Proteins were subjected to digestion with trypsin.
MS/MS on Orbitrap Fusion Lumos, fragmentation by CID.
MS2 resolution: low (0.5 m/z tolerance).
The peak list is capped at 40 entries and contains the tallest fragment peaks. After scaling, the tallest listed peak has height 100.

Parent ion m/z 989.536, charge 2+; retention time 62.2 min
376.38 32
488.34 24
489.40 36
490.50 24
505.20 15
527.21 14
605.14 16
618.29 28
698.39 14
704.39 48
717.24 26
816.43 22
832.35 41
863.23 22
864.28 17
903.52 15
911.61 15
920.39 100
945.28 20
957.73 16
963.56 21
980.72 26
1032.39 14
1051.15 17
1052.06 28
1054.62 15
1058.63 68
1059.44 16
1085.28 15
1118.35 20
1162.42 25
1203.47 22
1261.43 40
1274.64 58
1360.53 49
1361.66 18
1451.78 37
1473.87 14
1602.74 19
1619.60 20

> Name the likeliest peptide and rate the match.
  (+229.16)-EETDTDLEVVLEK(+229.16), 0.99

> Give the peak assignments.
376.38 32 y1
488.34 24 b2
489.40 36 ?
490.50 24 ?
505.20 15 y2
527.21 14 ?
605.14 16 ?
618.29 28 y3
698.39 14 ?
704.39 48 b4
717.24 26 y4
816.43 22 y5
832.35 41 ?
863.23 22 ?
864.28 17 ?
903.52 15 ?
911.61 15 ?
920.39 100 b6
945.28 20 y6
957.73 16 ?
963.56 21 ?
980.72 26 precursor-H2O 2+
1032.39 14 ?
1051.15 17 ?
1052.06 28 ?
1054.62 15 ?
1058.63 68 y7
1059.44 16 y7 isotope
1085.28 15 ?
1118.35 20 ?
1162.42 25 b8
1203.47 22 ?
1261.43 40 b9
1274.64 58 y9
1360.53 49 b10
1361.66 18 b10 isotope
1451.78 37 ?
1473.87 14 b11 or y11-NH3
1602.74 19 b12
1619.60 20 y12

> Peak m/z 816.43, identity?
m/z: 816.43 | Ion: y5 | Description: the last 5 residues (VVLEK), charge 1+